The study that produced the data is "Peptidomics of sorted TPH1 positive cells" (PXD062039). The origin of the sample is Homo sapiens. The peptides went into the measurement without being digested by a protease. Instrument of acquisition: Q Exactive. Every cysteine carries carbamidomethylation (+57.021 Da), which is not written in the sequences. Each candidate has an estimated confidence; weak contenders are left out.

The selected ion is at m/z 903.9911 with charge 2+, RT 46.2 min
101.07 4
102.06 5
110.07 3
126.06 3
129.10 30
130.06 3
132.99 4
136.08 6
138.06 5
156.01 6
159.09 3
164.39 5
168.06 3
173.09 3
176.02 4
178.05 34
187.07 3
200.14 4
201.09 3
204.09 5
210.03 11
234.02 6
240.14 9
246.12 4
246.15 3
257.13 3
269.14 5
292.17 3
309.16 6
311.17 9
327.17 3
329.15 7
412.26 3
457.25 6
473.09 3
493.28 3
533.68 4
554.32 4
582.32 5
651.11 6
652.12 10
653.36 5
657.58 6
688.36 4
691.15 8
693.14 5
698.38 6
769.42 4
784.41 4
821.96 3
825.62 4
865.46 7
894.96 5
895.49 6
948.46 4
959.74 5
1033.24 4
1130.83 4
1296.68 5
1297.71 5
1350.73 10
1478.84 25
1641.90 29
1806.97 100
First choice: (-17.03)-QKSLAAAAGKQELAKYF, 99%
Precursor mass error: +0.0 ppm | Explained intensity: 25% | Backbone bonds with an ion: 6 of 16 | Protein match: Somatostatin (SST, P61278)
Fragment assignments:
mz,ion
329.15,y2
457.25,y3
240.14,b2
327.17,b3
653.36,b7
1350.73,b14
1478.84,b15
1641.90,b16
309.16,b3-H2O
493.28,b5-H2O
895.49,parent-NH3 2+
101.07,immonium Q
102.06,immonium E
136.08,immonium Y